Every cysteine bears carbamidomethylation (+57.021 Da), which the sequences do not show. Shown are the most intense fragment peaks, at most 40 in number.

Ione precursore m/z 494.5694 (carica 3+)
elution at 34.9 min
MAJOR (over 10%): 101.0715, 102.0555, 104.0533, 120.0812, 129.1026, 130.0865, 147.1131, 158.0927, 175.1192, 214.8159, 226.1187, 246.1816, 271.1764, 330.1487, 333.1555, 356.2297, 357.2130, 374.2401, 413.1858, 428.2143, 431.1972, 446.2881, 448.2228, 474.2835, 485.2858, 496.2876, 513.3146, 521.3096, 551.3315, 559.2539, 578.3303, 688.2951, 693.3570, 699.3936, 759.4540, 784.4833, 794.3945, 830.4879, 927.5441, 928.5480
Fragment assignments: 578.3303 [y(5)+], 693.3570 [y(6)+], 120.0812 [immonium F], 104.0533 [immonium M], 147.1131 [y(1)+], 129.1026 [y(1)-H2O+], 357.2130 [y(3)-NH3+], 102.0555 [immonium E], 559.2539 [b(5)+], 246.1816 [y(2)+], 333.1555 [int(GFQ)], 101.0715 [immonium Q], 413.1858 [b(4)-H2O+], 428.2143 [int(PTTQ)], 130.0865 [y(1)-NH3+], 374.2401 [y(3)+], 688.2951 [b(6)+], 431.1972 [b(4)+], 356.2297 [y(3)-H2O+], 521.3096 [y(4)+], 330.1487 [b(3)+]
Call: MPTTQETDGFQVK
How sure: almost certain
Calculated monoisotopic mass: 1480.6868 Da | Explained intensity: 47% | Neutral mass: 1480.686 Da
Looks chimeric with: RAFVPQLR [z=2] - 175.1192 [y(1)+], 474.2835 [b(4)+], 513.3146 [y(4)+], 699.3936 [b(6)+], 759.4540 [y(6)+], 830.4879 [y(7)+]

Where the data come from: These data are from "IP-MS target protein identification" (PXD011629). The proteins had been digested by trypsin. The experiment used HCD for fragmentation.